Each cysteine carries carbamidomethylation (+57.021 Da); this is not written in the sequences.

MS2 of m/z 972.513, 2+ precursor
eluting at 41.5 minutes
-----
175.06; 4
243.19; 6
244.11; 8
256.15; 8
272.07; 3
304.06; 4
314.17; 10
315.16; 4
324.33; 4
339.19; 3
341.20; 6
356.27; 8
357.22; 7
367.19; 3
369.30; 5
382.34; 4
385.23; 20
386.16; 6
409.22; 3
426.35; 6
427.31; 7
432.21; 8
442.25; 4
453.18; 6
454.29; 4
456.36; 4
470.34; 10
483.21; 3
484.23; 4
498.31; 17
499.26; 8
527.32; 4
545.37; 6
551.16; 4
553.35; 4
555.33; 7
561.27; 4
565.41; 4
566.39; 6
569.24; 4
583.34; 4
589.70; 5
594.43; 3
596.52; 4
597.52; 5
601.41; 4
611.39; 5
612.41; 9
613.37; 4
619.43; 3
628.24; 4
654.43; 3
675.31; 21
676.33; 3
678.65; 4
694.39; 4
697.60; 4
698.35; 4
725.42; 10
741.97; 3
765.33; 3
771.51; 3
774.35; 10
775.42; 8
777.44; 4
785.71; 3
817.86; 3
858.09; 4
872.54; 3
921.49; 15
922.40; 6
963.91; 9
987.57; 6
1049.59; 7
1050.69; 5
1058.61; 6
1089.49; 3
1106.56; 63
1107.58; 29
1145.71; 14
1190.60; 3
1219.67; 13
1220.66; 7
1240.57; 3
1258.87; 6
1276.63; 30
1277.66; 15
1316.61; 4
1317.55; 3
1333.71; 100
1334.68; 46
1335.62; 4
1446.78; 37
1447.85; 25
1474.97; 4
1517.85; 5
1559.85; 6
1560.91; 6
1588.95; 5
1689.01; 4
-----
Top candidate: AAIELLGGIGQFVNEQER (prob. 99%)
Modified residues: none; Elemental formula: C85H138N24O28; Theoretical neutral mass: 1943.0112 Da; Bond coverage: 15 of 17; Residues whose order the peaks leave open: A1-I3
Peak assignments:
mz,ion
175.06,y(1)+
304.06,y(2)+
432.21,y(3)+
561.27,y(4)+
675.31,y(5)+
774.35,y(6)+
921.49,y(7)+
1049.59,y(8)+
1106.56,y(9)+
1219.67,y(10)+
1276.63,y(11)+
1333.71,y(12)+
1446.78,y(13)+
1559.85,y(14)+
1689.01,y(15)+
256.15,b(3)+
385.23,b(4)+
498.31,b(5)+
611.39,b(6)+
725.42,b(8)+
1089.49,y(9)-NH3+
1316.61,y(12)-NH3+
367.19,b(4)-H2O+
470.34,a(5)+
583.34,a(6)+
386.16,b(4)+ 13C
499.26,b(5)+ 13C
676.33,y(5)+ 13C
922.40,y(7)+ 13C
1050.69,y(8)+ 13C
1107.58,y(9)+ 13C
1220.66,y(10)+ 13C
1277.66,y(11)+ 13C
1317.55,y(12)-NH3+ 13C
1334.68,y(12)+ 13C
1447.85,y(13)+ 13C
1560.91,y(14)+ 13C

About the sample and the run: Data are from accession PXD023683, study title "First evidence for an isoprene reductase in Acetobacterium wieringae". The enzyme used for digestion was trypsin. Instrument: Orbitrap Fusion Lumos, HCD. Expect fragment mass errors of up to 0.5 m/z.